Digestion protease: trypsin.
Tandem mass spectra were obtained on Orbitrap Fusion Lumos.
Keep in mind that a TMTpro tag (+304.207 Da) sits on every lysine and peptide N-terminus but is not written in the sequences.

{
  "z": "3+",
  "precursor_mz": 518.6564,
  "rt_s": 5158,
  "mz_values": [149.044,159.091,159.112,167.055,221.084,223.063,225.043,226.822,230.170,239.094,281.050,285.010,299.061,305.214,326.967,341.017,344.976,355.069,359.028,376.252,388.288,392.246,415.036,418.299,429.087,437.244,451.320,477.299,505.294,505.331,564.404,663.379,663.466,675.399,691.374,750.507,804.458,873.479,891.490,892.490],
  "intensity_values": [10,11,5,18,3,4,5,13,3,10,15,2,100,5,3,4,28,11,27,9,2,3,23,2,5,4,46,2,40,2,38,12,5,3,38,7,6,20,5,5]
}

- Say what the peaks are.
  159.091: Imm-W, 305.214: tag ion, 376.252: b1, 451.320: y1, 477.299: a2, 505.294: b2, 564.404: y2, 663.379: a3, 663.466: y3, 691.374: b3, 750.507: y4, 804.458: b4, 873.479: b5-H2O, 891.490: b5, 892.490: b5 13C

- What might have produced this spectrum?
  AEWLSVLK
Probability: 99%
Also possible: none close

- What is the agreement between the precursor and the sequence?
  Calc. m/z 518.6564, error 0.0 ppm.

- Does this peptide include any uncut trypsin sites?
  Count: 0.

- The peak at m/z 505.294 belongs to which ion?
  The annotation at m/z 505.294 is b2, which stands for the first 2 residues (AE), charge 1+.

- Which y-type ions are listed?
  y1, y2, y3 and y4.